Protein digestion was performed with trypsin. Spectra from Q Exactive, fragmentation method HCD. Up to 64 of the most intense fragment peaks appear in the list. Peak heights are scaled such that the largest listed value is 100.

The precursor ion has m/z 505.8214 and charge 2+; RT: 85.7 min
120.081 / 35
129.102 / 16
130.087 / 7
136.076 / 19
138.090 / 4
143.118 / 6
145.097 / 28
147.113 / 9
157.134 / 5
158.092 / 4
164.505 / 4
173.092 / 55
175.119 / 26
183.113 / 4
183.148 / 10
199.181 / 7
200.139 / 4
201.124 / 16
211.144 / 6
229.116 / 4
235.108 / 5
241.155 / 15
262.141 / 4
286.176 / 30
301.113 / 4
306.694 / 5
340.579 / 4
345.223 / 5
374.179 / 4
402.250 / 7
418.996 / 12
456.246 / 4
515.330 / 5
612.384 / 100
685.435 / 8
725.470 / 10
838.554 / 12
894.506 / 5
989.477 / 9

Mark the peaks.
175.119 y(1)+ | 402.250 y(3)+ | 515.330 y(4)+ | 612.384 y(5)+ | 306.694 y(5)++ | 725.470 y(6)+ | 838.554 y(7)+ | 173.092 b(2)+ | 286.176 b(3)+ | 158.092 y(1)-NH3+ | 145.097 a(2)+ | 183.148 LP-CO internal | 211.144 LP internal

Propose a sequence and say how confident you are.
TALLPILNR
Reliability: 0.99
Next best: none

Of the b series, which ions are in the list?
b2 and b3.

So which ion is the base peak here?
It is y(5)+ at m/z 612.384: the last 5 residues (PILNR), charge 1+.

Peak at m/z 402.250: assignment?
Identity of m/z 402.250: y(3)+ - the last 3 residues (LNR), charge 1+.